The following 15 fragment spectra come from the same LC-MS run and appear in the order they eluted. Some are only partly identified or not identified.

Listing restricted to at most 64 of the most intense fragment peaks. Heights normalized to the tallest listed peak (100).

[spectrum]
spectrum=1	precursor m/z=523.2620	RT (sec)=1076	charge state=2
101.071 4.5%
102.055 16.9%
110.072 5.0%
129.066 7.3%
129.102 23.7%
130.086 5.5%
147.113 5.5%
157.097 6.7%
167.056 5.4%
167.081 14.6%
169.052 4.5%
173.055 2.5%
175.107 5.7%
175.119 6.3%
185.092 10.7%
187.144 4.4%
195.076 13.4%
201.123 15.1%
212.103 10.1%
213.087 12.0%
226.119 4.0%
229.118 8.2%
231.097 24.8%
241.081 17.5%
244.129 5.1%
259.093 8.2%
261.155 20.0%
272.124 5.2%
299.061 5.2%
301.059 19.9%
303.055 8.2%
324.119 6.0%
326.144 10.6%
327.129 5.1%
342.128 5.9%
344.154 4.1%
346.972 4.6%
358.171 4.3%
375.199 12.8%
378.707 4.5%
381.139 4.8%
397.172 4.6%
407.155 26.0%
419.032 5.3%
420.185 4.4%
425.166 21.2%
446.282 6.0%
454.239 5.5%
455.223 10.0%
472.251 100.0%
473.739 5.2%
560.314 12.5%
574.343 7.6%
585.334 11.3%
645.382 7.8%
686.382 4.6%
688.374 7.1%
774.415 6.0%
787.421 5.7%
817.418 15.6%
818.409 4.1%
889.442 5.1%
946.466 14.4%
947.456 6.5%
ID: EETTIPNNK 99%
Peak annotations:
mz,ion
102.06,a1
129.10,y1-H2O
130.09,y1-NH3
147.11,y1
231.10,a2
241.08,b2-H2O
244.13,y2-NH3
259.09,b2
261.16,y2
326.14,int PNN
342.13,b3-H2O
358.17,y3-NH3
375.20,y3
454.24,y4-H2O
455.22,y4-NH3
472.25,y4
585.33,y5
686.38,y6
787.42,y7

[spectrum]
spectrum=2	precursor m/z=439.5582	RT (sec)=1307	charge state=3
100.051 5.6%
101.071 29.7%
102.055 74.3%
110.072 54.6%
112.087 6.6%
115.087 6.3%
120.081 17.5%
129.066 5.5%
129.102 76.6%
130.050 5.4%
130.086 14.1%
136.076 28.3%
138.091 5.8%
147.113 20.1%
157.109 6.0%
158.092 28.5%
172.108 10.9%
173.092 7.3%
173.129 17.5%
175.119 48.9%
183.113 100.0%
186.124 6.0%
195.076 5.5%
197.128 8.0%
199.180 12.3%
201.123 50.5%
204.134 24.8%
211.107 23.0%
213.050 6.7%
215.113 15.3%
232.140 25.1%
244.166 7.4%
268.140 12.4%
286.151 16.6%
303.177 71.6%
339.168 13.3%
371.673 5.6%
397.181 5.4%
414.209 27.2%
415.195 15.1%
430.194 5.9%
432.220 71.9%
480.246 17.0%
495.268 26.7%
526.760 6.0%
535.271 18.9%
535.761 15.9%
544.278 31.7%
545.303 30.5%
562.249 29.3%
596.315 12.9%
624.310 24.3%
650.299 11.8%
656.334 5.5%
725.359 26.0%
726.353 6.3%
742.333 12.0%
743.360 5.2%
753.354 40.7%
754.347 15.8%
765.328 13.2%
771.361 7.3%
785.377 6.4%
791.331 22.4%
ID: EVQREELEAGR via the M+1 peak 99%
Peak annotations:
mz,ion
101.07,imm. Q
102.06,a1
112.09,imm. R-NH3
129.07,int AG
157.11,y1-H2O
158.09,y1-NH3
175.12,y1
201.12,a2
211.11,b2-H2O
215.11,y2-NH3
232.14,y2
286.15,y3-NH3
303.18,y3
339.17,b3-H2O
414.21,y4-H2O
415.20,y4-NH3
432.22,y4
480.25,y8++
495.27,b4-H2O
535.27,y9-H2O++
535.76,y9-NH3++
544.28,y9++
545.30,y5
624.31,b5-H2O
656.33,y6-H2O
753.35,b6-H2O
771.36,b6
785.38,y7-H2O

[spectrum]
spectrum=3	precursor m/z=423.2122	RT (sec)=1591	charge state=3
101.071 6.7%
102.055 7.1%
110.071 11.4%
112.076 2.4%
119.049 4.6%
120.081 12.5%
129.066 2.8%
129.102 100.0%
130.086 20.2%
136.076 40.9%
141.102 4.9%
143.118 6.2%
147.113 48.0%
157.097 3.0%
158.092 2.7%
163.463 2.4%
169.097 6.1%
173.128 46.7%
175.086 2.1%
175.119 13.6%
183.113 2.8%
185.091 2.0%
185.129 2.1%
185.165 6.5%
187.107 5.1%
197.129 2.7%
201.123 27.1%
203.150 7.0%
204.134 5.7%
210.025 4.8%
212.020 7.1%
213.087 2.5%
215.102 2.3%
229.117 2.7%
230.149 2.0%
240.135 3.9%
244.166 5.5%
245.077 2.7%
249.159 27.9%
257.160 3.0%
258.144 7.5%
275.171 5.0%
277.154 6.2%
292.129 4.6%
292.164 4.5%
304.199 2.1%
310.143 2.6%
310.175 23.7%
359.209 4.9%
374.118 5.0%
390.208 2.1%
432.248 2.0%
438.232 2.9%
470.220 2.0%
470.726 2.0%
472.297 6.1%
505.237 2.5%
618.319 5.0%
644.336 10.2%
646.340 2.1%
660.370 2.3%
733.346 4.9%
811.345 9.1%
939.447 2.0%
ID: VDLKDEEYQK via the M+1 peak 99%
Peak annotations:
mz,ion
101.07,imm. Q
102.06,imm. E
129.10,y1-H2O
130.09,y1-NH3
136.08,imm. Y
147.11,y1
187.11,a2
215.10,b2
257.16,y2-H2O
258.14,y2-NH3
275.17,y2
277.15,b5-H2O++
310.18,b3-H2O
374.12,int DEE
438.23,y3
470.22,y7++
470.73,y7++ M+1
811.35,y6
939.45,y7

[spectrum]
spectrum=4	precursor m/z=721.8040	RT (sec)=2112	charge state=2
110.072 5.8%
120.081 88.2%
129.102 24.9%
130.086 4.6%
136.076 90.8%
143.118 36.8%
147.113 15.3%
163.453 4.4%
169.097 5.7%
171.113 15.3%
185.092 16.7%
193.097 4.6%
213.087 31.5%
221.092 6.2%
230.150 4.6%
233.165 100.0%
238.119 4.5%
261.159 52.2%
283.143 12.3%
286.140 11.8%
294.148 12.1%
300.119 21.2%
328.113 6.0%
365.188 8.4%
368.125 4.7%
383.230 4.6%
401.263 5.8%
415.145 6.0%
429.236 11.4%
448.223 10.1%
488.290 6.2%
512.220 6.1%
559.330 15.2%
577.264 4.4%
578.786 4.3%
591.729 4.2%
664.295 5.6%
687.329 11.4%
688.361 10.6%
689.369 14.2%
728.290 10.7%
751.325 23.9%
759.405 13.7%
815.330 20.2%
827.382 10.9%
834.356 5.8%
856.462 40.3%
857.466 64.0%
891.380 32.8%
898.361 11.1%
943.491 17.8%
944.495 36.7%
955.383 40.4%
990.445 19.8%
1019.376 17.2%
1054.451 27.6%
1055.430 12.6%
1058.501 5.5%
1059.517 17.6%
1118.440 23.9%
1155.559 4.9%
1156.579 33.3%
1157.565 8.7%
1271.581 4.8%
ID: LFYGM(ox)SSEM(diox)AMK 40%; LFYGM(ox)SSEMAM(diox)K 30%
The doubt is over which residue is modified.
Peak annotations, taking the likeliest candidate:
mz,ion
120.08,imm. F
129.10,y1-H2O
130.09,y1-NH3
136.08,imm. Y
147.11,y1
233.17,a2
261.16,b2
368.13,int YGM(ox)
512.22,y4
591.73,y10++
728.29,y6
815.33,y7
898.36,y8-CH4SO
955.38,y9-CH4SO
1019.38,y9

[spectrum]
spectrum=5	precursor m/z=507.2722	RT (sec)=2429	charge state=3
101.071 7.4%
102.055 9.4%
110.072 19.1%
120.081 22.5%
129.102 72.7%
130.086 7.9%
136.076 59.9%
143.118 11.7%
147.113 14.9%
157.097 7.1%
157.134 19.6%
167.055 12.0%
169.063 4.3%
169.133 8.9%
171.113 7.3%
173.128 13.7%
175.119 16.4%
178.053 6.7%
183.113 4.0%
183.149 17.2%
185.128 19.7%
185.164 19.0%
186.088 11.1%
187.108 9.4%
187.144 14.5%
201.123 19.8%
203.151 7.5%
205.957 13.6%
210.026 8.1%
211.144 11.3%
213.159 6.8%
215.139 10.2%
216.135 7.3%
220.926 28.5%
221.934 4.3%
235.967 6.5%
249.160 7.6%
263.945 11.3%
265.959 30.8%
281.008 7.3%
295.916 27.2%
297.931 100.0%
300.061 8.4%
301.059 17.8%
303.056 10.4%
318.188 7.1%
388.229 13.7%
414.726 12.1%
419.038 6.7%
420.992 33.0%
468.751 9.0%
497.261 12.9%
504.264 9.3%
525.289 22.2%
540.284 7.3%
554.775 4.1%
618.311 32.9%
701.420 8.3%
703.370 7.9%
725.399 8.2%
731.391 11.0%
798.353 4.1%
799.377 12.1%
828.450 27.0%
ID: LAINN(deam)GPNSLHGGVR 85%
Peak annotations:
mz,ion
110.07,imm. H
157.13,a2
175.12,y1
185.13,b2
388.23,y4
468.75,y9++
497.26,y10++
525.29,y5
554.78,y11++
725.40,y7

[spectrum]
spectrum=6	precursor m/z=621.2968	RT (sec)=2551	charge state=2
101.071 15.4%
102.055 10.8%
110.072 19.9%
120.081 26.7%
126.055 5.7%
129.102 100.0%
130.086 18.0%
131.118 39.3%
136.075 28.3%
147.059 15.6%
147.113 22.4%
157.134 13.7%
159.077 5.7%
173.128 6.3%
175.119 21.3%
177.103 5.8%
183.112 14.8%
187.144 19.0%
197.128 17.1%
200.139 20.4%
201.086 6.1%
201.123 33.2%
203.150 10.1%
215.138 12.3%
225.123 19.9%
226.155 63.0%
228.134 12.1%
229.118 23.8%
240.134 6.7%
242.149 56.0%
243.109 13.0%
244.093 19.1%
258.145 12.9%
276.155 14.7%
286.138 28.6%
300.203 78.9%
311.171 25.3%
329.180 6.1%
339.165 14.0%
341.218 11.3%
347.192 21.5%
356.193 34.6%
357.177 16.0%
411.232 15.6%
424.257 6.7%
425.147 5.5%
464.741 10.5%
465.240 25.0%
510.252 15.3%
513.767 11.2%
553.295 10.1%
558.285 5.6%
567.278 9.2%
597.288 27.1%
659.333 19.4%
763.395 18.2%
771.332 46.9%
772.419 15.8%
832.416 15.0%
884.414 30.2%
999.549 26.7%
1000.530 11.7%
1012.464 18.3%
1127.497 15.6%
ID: LDGALC[+71.0371]SYAEK via the M+1 peak 90%
Peak annotations:
mz,ion
102.06,imm. E
129.10,y1-H2O
130.09,y1-NH3
136.08,imm. Y
147.11,y1
201.12,a2
229.12,b2
242.15,int GAL
244.09,int DGA
258.15,a3
276.16,y2
286.14,b3
329.18,y3-H2O
339.17,b4-H2O
347.19,y3
357.18,b4
425.15,int C[+71.0371]SY
510.25,y4
597.29,y5
771.33,y6
884.41,y7
1012.46,y9
1127.50,y10

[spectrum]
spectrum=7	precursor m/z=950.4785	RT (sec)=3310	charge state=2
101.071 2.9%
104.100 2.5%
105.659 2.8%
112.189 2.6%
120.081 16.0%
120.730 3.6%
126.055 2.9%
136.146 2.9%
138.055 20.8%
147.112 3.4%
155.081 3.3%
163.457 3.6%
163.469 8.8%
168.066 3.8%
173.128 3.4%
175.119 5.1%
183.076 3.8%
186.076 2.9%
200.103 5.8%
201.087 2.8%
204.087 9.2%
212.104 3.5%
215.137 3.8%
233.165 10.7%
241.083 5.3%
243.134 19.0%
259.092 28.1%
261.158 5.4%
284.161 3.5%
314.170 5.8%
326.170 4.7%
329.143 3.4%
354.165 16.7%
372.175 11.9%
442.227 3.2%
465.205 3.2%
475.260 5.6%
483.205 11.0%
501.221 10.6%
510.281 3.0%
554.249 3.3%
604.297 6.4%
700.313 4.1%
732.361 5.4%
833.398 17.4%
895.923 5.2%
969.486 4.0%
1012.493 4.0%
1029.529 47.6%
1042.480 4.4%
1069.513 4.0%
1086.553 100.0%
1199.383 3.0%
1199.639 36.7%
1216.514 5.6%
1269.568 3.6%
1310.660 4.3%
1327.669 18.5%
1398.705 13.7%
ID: EELEAQLGPVTQETQAR via the M+1 peak 99%
Peak annotations:
mz,ion
101.07,imm. Q
155.08,int GP
175.12,y1
183.08,int EA-H2O
200.10,int AQ
201.09,int EA
215.14,int EL-CO
241.08,b2-H2O
243.13,int EL
259.09,b2
314.17,int LEA
329.14,int EAQ
354.17,b3-H2O
372.18,b3
442.23,int LEAQ
475.26,y4
483.21,b4-H2O
501.22,b4
554.25,b5-H2O
604.30,y5
700.31,b6
732.36,y6
1012.49,y9-NH3
1029.53,y9
1086.55,y10
1199.64,y11
1310.66,y12-NH3

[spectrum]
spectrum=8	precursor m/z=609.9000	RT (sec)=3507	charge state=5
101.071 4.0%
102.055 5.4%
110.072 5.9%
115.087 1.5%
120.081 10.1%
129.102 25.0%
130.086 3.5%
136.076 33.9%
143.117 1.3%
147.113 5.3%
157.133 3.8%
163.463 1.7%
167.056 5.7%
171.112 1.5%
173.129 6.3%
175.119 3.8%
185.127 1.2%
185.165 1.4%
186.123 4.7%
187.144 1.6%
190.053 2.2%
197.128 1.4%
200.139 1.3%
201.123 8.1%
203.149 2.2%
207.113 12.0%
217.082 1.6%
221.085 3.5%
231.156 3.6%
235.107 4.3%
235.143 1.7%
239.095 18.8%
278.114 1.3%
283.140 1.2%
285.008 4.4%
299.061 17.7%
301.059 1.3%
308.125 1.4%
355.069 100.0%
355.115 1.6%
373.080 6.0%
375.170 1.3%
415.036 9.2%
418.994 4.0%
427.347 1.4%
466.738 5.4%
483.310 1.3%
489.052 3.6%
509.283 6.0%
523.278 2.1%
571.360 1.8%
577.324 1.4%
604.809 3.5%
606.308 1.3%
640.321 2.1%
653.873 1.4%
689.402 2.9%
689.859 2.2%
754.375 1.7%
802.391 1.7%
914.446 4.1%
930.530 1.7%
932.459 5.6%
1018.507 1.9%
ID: AYGSYEELAKDPNVEVAYIGTQHPQHK via the M+1 peak 65%; AYGSYEELAKDPN(deam)VEVAYIGTQHPQHK 25%
The extra dalton could be deamidation or an isotope peak.
Peak annotations, taking the likeliest candidate:
mz,ion
101.07,imm. Q
102.06,imm. E
110.07,imm. H
129.10,y1-H2O
130.09,y1-NH3
136.08,imm. Y
147.11,y1
207.11,a2
235.11,b2
308.13,int YGS
466.74,y8++
509.28,y4
523.28,y9++
604.81,y10++
640.32,y11++
689.86,y12++
754.38,y13++
914.45,y8-H2O
932.46,y8

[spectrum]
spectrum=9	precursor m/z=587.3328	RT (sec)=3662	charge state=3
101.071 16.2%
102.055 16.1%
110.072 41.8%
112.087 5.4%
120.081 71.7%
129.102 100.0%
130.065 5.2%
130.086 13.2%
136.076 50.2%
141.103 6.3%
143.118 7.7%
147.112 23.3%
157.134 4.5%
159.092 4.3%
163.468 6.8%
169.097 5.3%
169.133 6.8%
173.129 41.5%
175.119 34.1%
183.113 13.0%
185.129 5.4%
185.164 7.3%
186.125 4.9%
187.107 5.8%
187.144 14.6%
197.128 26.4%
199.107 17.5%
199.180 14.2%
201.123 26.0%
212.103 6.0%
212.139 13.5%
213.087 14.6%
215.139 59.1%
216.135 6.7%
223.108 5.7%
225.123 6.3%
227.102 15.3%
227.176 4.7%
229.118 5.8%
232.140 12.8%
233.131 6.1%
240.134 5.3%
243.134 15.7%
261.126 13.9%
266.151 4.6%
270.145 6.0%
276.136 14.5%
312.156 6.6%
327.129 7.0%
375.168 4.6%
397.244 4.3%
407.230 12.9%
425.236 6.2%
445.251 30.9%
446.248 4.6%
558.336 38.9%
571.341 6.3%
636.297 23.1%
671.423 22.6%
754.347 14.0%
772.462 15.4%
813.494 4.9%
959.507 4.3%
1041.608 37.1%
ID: ELSLM(ox)KPTATLINVGR via the M+1 peak 99%
Peak annotations:
mz,ion
102.06,a1
112.09,imm. R-NH3
175.12,y1
215.14,a2
225.12,b2-H2O
232.14,y2
243.13,b2
270.15,int PTA
312.16,b3-H2O
425.24,b4-H2O
445.25,y4
558.34,y5
671.42,y6
772.46,y7
1041.61,y10

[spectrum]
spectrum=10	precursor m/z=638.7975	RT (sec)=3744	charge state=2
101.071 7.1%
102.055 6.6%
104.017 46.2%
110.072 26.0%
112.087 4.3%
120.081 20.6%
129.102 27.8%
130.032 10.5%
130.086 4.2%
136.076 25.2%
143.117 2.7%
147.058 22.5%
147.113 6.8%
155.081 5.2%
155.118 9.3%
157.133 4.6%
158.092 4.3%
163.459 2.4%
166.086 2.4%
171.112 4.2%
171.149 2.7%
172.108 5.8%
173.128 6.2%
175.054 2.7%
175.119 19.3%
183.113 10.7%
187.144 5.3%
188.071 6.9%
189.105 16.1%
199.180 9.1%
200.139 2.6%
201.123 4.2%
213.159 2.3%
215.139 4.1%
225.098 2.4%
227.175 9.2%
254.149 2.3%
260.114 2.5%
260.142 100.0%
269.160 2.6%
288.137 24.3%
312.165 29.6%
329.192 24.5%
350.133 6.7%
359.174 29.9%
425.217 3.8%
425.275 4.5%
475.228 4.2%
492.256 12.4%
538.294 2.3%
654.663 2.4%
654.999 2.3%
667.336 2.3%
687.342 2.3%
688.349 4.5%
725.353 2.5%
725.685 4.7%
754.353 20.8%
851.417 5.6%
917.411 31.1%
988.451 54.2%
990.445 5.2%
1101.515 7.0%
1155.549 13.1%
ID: C[+71.0371]LAYDFYPGR via the M+1 peak 90%
Peak annotations:
mz,ion
112.09,imm. R-NH3
120.08,imm. F
136.08,imm. Y
147.06,a1
155.08,int PG
158.09,y1-NH3
175.12,y1
260.14,a2
288.14,b2
312.17,y3-NH3
329.19,y3
350.13,int AYD
359.17,b3
475.23,y4-NH3
492.26,y4
754.35,y6
917.41,y7
988.45,y8

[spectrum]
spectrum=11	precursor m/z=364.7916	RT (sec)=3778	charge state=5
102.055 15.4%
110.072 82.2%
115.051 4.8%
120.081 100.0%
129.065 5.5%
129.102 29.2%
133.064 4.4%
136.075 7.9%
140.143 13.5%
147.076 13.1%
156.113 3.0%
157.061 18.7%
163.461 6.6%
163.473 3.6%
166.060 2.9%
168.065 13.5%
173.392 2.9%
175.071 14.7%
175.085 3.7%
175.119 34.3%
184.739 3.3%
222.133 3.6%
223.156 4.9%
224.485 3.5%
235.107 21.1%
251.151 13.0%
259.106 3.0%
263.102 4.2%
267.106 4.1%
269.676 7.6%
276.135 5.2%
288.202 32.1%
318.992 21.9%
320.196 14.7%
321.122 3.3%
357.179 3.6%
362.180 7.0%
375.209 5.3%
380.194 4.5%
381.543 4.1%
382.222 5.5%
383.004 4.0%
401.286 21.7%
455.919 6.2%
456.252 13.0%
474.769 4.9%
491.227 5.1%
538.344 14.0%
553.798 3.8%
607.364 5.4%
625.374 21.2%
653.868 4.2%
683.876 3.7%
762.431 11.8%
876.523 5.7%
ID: SSDFQLHELHSHLLR via the M+1 peak 98%
Peak annotations:
mz,ion
102.06,imm. E
110.07,imm. H
120.08,imm. F
147.08,a2
157.06,b2-H2O
175.07,b2
175.12,y1
223.16,int LH-CO
235.11,int DF-CO
251.15,int LH
263.10,int DF
267.11,int HE
269.68,y4++
276.14,int FQ
288.20,y2
362.18,int LHE-H2O
380.19,int LHE
401.29,y3
538.34,y4
607.36,y5-H2O
625.37,y5
762.43,y6

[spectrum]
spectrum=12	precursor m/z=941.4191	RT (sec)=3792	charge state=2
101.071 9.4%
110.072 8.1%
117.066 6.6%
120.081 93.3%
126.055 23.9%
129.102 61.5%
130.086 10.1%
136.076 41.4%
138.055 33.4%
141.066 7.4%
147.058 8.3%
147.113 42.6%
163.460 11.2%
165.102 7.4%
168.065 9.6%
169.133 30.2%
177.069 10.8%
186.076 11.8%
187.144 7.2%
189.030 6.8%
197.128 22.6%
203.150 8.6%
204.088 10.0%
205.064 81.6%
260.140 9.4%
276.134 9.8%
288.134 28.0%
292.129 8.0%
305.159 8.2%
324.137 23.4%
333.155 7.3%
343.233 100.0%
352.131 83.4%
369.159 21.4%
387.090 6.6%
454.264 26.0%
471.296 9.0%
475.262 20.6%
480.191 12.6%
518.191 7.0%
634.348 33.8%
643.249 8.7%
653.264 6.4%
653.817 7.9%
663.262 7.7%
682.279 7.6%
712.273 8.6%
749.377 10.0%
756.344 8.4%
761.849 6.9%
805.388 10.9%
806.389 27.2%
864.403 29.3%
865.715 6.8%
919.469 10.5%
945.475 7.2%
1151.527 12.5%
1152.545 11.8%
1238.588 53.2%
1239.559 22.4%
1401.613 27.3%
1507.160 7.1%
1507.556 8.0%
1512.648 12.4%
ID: M[+15.9949]GFQYSC[+71.0371]IDDYQPVK via the M+1 peak 90%
Peak annotations:
mz,ion
101.07,imm. Q
120.08,imm. F
129.10,y1-H2O
130.09,y1-NH3
136.08,imm. Y
141.07,b2-CH4SO
147.11,y1
169.13,int PV-CO
177.07,a2
197.13,int PV
205.06,b2
276.13,int FQ
288.13,b3-CH4SO
292.13,int QY
324.14,a3
333.16,int GFQ
343.23,y3
352.13,b3
454.26,y4-NH3
471.30,y4
480.19,b4
518.19,int C[+71.0371]IDD
634.35,y5
643.25,b5
712.27,b6-H2O
749.38,y6
756.34,y12-H2O++
864.40,y7
1151.53,y9
1238.59,y10
1401.61,y11
1512.65,y12-NH3

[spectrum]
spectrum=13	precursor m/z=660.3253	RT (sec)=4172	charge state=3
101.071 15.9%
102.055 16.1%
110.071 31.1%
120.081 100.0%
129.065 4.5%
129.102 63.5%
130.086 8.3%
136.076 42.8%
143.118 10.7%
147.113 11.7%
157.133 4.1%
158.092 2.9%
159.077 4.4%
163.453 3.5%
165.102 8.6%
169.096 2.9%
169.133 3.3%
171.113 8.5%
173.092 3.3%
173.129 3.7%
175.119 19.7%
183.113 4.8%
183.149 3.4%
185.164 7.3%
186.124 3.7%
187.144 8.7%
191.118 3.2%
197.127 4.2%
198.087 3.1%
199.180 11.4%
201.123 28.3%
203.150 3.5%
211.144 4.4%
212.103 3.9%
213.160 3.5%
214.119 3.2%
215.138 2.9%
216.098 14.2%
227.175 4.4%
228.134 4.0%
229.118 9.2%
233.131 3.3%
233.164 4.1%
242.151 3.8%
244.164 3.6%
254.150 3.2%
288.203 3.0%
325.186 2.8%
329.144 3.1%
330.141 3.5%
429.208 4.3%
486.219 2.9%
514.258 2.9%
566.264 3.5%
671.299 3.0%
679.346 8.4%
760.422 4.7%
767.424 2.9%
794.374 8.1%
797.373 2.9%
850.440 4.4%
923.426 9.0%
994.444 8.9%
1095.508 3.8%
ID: DIQEAGGIVTAEDLNNYR via the M+1 peak 99%
Peak annotations:
mz,ion
101.07,imm. Q
102.06,imm. E
136.08,imm. Y
158.09,y1-NH3
175.12,y1
201.12,a2
228.13,int GGI
229.12,b2
329.14,int QEA
486.22,b4
566.26,y4
671.30,b7
679.35,y5
794.37,y6
923.43,y7
994.44,y8
1095.51,y9

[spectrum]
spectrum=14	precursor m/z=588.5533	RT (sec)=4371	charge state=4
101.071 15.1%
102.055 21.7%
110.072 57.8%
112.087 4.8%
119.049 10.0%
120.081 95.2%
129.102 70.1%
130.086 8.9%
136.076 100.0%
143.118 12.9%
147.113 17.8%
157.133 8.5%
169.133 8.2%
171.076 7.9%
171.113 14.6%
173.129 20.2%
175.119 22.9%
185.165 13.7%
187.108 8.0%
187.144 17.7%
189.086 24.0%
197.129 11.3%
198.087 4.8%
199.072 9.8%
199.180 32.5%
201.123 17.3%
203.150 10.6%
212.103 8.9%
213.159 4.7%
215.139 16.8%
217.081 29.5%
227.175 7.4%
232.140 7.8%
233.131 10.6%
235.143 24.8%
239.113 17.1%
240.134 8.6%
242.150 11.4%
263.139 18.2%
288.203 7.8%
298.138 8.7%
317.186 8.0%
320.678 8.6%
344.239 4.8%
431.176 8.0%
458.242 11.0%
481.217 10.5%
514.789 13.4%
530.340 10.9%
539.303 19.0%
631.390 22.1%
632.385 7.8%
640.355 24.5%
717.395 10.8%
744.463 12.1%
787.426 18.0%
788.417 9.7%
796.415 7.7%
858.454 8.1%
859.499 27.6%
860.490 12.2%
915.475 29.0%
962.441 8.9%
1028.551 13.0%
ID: M(ox)LAKEENEVYVLGAFTGLHGR via the M+1 peak 90%
Peak annotations:
mz,ion
102.06,imm. E
110.07,imm. H
112.09,imm. R-NH3
120.08,imm. F
136.08,imm. Y
175.12,y1
197.13,b2-CH4SO
232.14,y2
233.13,a2
242.15,int LGA
320.68,y6++
458.24,y9++
481.22,b8++
514.79,y10++
539.30,y5
640.36,y6
787.43,y7
858.45,y8
915.48,y9
1028.55,y10

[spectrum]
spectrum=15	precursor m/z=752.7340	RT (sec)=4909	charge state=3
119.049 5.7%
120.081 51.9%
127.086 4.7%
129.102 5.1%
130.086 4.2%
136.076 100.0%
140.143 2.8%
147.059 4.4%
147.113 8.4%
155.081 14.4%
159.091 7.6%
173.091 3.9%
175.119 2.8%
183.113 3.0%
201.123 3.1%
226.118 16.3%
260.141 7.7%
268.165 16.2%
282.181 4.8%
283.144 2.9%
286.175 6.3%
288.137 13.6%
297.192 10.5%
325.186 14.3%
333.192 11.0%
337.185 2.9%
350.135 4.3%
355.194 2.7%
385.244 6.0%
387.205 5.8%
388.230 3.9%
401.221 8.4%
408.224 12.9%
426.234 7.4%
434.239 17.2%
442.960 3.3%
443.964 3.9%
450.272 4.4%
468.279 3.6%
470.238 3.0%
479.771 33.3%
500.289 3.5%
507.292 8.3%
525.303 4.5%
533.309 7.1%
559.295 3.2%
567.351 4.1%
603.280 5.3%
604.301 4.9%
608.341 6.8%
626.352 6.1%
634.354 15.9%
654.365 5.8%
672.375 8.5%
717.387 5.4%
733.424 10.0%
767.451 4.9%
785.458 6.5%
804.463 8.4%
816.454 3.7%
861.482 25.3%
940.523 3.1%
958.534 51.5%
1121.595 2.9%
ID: ATLVC[+71.0371]LISDFYPGAVTVTWK via the M+1 peak 90%
Peak annotations:
mz,ion
120.08,imm. F
129.10,y1-H2O
130.09,y1-NH3
136.08,imm. Y
147.11,y1
155.08,b2-H2O
159.09,imm. W
173.09,b2
183.11,int IS-H2O
201.12,int IS
226.12,int PGA
260.14,int C[+71.0371]L-CO
268.17,b3-H2O
286.18,b3
288.14,int C[+71.0371]L
325.19,int PGAV
333.19,y2
350.14,int SDF
385.24,b4
387.21,int LVC[+71.0371]
401.22,int C[+71.0371]LI
426.23,int PGAVT
434.24,y3
479.77,y9++
500.29,int LVC[+71.0371]L
525.30,int PGAVTV
533.31,y4
559.30,b5
634.35,y5
654.37,b6-H2O
672.38,b6
733.42,y6
767.45,b7-H2O
785.46,b7
804.46,y7
861.48,y8
940.52,y9-H2O
958.53,y9
1121.60,y10

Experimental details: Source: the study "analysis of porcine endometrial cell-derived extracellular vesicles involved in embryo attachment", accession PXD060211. Sampled organism(s): Sus scrofa domesticus. Conditions of this sample: strain: primary endometrial cells; material: extracellular vesicles from cell culture medium; medium: DMEM without fetal bovine serum. Peptides were produced with trypsin as the protease. Measurements were performed with Q Exactive as the instrument.